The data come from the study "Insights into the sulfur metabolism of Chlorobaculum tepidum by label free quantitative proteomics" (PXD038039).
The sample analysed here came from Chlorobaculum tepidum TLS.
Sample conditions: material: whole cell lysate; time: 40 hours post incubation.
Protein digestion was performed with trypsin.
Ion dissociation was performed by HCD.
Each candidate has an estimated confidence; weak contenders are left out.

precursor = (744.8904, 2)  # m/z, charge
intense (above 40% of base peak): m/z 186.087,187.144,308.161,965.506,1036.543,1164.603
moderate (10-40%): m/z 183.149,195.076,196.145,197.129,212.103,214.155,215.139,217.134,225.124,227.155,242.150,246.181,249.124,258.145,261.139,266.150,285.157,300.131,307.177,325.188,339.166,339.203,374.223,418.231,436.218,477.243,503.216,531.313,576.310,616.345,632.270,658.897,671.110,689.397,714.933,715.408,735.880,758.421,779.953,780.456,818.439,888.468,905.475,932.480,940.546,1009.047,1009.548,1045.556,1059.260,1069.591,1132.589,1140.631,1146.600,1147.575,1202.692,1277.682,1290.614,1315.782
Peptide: NPLQAFELVTGGSR
Probability: 99%
Modified residues: none | Molecular formula: C65H105N19O21 | Error: -4.7 ppm | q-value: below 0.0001 | Source protein: magnesium chelatase (bchH-3, H2VFJ9) | Measured neutral mass: 1487.766 Da
Ions assigned:
- y5, 477.24
- y6, 576.31
- y7, 689.40
- y8, 818.44
- y9, 965.51
- y10, 1036.54
- y11, 1164.60
- y12, 1277.68
- b2, 212.10
- b3, 325.19
- y11-H2O, 1146.60
- y11-NH3, 1147.58
- b2-NH3, 195.08
- b3-H2O, 307.18
- b3-NH3, 308.16
- b4-NH3, 436.22
- internal-VTG, 258.15
- internal-PLQ, 339.20
Likely also present: ANVAEVM[Oxidation]NIIGDVK (2+), giving b2 186.09, y2 246.18, b3 285.16, y4 418.23, y5 531.31, y8 905.48